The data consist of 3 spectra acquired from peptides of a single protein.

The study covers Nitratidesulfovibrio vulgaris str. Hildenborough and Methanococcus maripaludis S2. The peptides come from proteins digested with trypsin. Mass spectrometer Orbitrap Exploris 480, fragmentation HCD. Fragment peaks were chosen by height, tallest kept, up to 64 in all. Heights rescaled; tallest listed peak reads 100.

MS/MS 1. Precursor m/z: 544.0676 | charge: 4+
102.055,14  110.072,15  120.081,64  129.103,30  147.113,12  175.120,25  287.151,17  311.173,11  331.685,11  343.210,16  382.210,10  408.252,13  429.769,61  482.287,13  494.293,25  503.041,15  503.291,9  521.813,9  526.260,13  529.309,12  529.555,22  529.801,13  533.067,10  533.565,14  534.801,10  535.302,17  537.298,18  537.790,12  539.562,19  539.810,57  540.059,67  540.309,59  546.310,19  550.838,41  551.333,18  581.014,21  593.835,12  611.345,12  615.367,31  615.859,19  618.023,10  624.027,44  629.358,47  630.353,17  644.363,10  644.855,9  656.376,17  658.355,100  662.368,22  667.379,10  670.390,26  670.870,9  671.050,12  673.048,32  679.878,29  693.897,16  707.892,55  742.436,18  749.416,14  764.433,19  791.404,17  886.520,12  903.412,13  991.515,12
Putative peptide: FRELLREELEVIFRAPR
ID confidence: 0.99
Other candidates: nothing close
Fragment assignments:
102.055 → imm(E)
120.081 → imm(F)
175.120 → y1+
287.151 → b2-NH3+
343.210 → y3+
408.252 → b6++
429.769 → y7++
482.287 → y4-NH3+
494.293 → y8++
537.298 → b8++
539.562 → prec-H2O++++
539.810 → prec-NH3++++
540.059 → prec-NH3++++ 13C
540.309 → prec-NH3++++ 13C2
546.310 → b4+
550.838 → y9++
581.014 → y14+++
593.835 → b9++
615.367 → y10++
624.027 → y15+++
629.358 → y5-NH3+
658.355 → b10++
670.870 → y11-H2O++
679.878 → y11++
707.892 → b11++
742.436 → y6-NH3+
749.416 → y12-NH3++
764.433 → b12++

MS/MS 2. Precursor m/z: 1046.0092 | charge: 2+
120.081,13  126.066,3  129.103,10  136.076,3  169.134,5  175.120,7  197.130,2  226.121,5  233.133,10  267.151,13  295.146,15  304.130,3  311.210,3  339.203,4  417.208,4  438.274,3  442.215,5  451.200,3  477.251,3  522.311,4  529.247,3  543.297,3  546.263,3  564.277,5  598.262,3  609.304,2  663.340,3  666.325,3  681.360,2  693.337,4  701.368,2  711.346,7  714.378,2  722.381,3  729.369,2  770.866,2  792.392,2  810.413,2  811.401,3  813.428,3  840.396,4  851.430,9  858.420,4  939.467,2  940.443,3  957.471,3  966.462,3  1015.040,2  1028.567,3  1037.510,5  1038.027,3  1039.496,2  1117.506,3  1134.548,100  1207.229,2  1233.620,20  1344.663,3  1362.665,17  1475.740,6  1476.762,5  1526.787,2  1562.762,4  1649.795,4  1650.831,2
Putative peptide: FFFSSLEVPADEAETFVR
ID confidence: 0.99
Other candidates: nothing close
Fragment assignments:
120.081 → imm(F)
169.134 → int(VP-CO)
175.120 → y1+
197.130 → int(VP)
267.151 → a2+
295.146 → b2+
442.215 → b3+
522.311 → y4+
529.247 → b4+
598.262 → b5-H2O+
701.368 → a6+
711.346 → b6-H2O+
722.381 → y6+
729.369 → b6+
840.396 → b7-H2O+
851.430 → y7+
858.420 → b7+
939.467 → b8-H2O+
957.471 → b8+
966.462 → y8+
1037.510 → y9+
1117.506 → y10-NH3+
1134.548 → y10+
1233.620 → y11+
1344.663 → y12-H2O+
1362.665 → y12+
1475.740 → y13+
1562.762 → y14+
1649.795 → y15+

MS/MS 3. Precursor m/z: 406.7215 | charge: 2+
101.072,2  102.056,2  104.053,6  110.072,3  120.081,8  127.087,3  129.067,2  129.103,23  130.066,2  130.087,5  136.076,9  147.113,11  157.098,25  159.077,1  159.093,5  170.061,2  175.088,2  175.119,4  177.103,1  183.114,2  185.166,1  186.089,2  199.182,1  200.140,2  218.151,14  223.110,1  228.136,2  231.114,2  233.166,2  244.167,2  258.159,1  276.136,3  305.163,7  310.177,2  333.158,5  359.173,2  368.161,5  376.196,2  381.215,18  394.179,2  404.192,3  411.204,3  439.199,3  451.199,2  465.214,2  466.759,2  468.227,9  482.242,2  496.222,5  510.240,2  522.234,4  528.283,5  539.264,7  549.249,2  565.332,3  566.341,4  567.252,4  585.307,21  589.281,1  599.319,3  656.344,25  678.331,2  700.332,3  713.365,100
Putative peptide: VGAGFYAK
ID confidence: 0.99
Other candidates: nothing close
Fragment assignments:
101.072 → int(GA-CO)
120.081 → imm(F)
129.067 → int(GA)
129.103 → a2+
130.087 → y1-NH3+
136.076 → imm(Y)
147.113 → y1+
157.098 → b2+
186.089 → int(GAG)
200.140 → a3+
218.151 → y2+
228.136 → b3+
276.136 → int(AGF)
333.158 → int(GAGF)
368.161 → int(GFY)
381.215 → y3+
439.199 → int(AGFY)
528.283 → y4+
585.307 → y5+
656.344 → y6+
713.365 → y7+

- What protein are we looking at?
  Signal recognition particle receptor FtsY (ftsY, Q726P7, Nitratidesulfovibrio vulgaris).

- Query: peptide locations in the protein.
  FFFSSLEVPADEAETFVR (125-142), FRELLREELEVIFRAPR (256-272), VGAGFYAK (334-341).

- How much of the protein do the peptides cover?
  In residues: 43 of 488, or 9%.